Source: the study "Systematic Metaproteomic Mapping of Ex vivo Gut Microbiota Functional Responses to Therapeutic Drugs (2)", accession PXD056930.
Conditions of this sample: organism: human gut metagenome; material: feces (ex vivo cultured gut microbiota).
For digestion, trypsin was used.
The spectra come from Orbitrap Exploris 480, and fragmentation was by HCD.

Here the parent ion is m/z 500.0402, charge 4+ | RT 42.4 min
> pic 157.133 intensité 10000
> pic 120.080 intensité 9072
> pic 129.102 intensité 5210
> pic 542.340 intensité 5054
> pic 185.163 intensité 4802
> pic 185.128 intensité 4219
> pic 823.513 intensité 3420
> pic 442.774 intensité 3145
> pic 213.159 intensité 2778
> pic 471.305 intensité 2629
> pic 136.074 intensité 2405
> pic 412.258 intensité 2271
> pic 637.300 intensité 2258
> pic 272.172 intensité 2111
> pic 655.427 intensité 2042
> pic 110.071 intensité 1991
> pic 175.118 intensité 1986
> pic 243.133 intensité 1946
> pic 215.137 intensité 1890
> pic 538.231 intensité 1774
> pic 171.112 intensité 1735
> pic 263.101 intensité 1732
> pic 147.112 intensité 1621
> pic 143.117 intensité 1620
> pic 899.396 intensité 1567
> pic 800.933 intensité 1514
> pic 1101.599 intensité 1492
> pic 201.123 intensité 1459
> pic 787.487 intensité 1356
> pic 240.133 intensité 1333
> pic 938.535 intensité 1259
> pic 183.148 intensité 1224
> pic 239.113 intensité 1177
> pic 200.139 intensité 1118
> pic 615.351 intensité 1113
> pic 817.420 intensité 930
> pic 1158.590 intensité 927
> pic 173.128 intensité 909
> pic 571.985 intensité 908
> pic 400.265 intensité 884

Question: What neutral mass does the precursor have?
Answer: Neutral mass: 1996.132 Da; formula: (m/z − 1.00728) × 4.

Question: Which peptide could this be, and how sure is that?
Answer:
* ALVLELEKYDPALAAKPR, probability 99%

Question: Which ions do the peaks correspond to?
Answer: 136.07 Imm-Y, 157.13 a2, 175.12 y1, 185.13 b2, 185.16 internal-LV-CO, 200.14 internal-AK, 213.16 internal-LV, 215.14 internal-LE-CO, 243.13 internal-LE, 272.17 y2, 400.27 y3, 412.26 y8++, 471.31 y4, 542.34 y5, 571.99 y15+++, 615.35 y11++, 655.43 y6, 800.93 y14++, 823.51 y8, 938.54 y9, 1101.60 y10

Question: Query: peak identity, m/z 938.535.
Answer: The peak at m/z 938.535 is y9: the last 9 residues (DPALAAKPR), charge 1+.

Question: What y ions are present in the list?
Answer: y1, y2, y3, y4, y5, y6, y8, y9, y10, y11, y14 and y15.